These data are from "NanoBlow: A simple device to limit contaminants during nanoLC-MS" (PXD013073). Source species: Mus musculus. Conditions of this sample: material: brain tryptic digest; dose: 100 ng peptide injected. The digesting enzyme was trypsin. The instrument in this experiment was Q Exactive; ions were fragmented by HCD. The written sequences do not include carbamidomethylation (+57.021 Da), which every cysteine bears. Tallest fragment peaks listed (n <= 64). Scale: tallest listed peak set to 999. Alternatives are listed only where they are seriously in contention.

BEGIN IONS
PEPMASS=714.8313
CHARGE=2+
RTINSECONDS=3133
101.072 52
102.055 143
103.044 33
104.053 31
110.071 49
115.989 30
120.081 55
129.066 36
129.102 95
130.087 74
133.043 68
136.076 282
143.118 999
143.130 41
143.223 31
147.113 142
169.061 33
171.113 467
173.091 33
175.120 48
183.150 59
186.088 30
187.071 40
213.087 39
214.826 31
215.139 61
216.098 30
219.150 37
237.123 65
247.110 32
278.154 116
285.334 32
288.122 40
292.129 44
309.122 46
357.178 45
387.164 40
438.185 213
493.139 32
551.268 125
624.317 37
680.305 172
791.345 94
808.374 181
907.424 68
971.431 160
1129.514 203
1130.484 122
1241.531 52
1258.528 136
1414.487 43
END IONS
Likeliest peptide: GIEGTYQELCMK
Confidence in the match: 99%
Formula: C60H97N15O21S2 | Calculated monoisotopic mass: 1427.6425 Da | Protein's organism: Mus musculus
Matched peaks: 143.118 a2 | 171.113 b2 | 136.076 immonium Y | 438.185 y3 | 1129.514 y9 | 808.374 y6 | 680.305 y5 | 971.431 y7 | 102.055 immonium E | 147.113 y1 | 551.268 y4 | 278.154 y2 | 129.102 y1-H2O | 791.345 y6-NH3 | 130.087 y1-NH3 | 133.043 immonium C(cam) | 1241.531 y10-NH3 | 101.072 immonium Q | 357.178 b4 | 292.129 internal YQ | 288.122 internal EGT | 187.071 internal EG | 169.061 internal EG-H2O | 104.053 immonium M